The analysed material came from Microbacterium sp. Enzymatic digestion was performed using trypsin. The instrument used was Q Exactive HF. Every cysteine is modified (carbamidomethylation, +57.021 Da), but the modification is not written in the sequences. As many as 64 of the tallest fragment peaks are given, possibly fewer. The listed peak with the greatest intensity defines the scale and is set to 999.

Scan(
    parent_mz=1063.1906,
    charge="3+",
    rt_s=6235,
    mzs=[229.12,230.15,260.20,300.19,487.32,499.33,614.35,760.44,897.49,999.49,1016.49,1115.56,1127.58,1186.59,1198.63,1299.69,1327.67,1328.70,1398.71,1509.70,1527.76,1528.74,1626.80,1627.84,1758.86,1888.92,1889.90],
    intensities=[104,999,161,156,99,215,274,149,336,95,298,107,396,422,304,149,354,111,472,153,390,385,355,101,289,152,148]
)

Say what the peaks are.
260.20 -> y2 | 487.32 -> y4 | 760.44 -> y6 | 897.49 -> y7 | 1127.58 -> y9 | 1198.63 -> y10 | 1327.67 -> y11 | 1398.71 -> y12 | 1527.76 -> y13 | 1626.80 -> y14 | 1888.92 -> y16 | 300.19 -> b3 | 499.33 -> b5 | 614.35 -> b6 | 1016.49 -> b10 | 1115.56 -> b11 | 1186.59 -> b12 | 1299.69 -> b13 | 1509.70 -> y13-H2O | 229.12 -> int VE | 230.15 -> int TK

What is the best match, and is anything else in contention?
VVTKADGTEDVAIMMVEAEATEHSWNLIK
Probability correct: 0.99

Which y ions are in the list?
y2, y4, y6, y7, y9, y10, y11, y12, y13, y14 and y16.

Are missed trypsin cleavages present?
Uncut after K4; total 1.